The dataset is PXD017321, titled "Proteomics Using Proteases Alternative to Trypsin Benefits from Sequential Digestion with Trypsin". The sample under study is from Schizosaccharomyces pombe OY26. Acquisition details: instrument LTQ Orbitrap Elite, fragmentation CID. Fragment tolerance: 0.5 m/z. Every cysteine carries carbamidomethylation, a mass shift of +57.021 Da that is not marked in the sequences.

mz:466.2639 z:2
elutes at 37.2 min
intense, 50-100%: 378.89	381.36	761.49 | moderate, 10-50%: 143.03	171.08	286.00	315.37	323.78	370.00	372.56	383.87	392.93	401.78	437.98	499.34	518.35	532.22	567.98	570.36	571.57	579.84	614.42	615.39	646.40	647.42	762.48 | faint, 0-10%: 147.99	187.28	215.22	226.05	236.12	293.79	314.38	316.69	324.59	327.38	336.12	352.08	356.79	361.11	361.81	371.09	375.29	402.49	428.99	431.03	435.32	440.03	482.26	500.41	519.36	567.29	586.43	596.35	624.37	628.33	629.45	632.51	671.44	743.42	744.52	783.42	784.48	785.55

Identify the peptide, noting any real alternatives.
1. GIDKRTIE (prob. 99%)

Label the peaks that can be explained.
{"y6": 761.49, "y6^2": 381.36, "y5": 646.40, "a2": 143.03, "y5^2": 323.78, "y4": 518.35, "y6+i": 762.48, "b7^2": 392.93, "b2": 171.08, "y7^2": 437.98, "b5": 570.36, "y5+i": 647.42, "b7": 784.48, "y1": 147.99, "b6": 671.44, "y4+i": 519.36, "y6-H2O": 743.42, "y5-NH3": 629.45, "b7+i": 785.55, "y5-H2O": 628.33}

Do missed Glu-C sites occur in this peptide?
None present.